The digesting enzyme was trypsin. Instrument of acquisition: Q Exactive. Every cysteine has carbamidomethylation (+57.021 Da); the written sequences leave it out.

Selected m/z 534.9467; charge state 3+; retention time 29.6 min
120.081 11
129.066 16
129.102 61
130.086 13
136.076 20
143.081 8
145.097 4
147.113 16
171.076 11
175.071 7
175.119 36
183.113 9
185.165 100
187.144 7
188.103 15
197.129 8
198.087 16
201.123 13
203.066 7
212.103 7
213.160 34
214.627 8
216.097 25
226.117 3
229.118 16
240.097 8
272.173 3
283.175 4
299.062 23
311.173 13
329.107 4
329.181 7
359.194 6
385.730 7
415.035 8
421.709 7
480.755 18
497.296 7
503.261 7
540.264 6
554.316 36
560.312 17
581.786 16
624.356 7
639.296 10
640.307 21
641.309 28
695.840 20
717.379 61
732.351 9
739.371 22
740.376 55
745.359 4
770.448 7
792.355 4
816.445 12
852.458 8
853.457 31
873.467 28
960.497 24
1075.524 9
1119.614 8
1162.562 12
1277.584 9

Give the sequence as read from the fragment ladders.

The precursor's neutral mass is 1601.818 Da, given m/z 534.9467 and charge 3+.

y ions read from the C-terminal end; the starting point is water plus a proton (19.018):
y1 175.119: +156.101 = R
y? 497.296: +322.177 = a gap that this step does not resolve
y? 554.316: +57.020 = G
y? 717.379: +163.063 = Y
y? 816.445: +99.066 = V
y? 873.467: +57.022 = G
y? 960.497: +87.030 = S
y? 1075.524: +115.027 = D
y? 1162.562: +87.038 = S
y? 1277.584: +115.022 = D
Gap between the last y ion and the whole peptide (MH+): 325.24 = a gap that this step does not resolve

Partial sequence: <gap 325.24>DSDSGVYG<gap 322.177>R.

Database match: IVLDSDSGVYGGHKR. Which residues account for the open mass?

325.24 Da is IVL, whose residues add up to 325.237.
322.177 Da is GHK, whose residues add up to 322.175.
The whole peptide comes to 1601.816 Da, against 1601.818 measured.

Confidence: almost certain
Assigned peaks: immonium Y at 136.076, int(DS-CO) at 175.071, y(1) at 175.119, a(2) at 185.165, int(LD-CO) at 201.123, int(DS) at 203.066, b(2) at 213.160, int(LD) at 229.118, y(6)^2 at 359.194, y(9)^2 at 480.755, y(4) at 497.296, y(5) at 554.316, y(11)^2 at 581.786, y(12)^2 at 639.296, y(13)^2 at 695.840, y(6) at 717.379, y(7) at 816.445, y(8) at 873.467, y(9) at 960.497, y(10) at 1075.524, y(11) at 1162.562, y(12) at 1277.584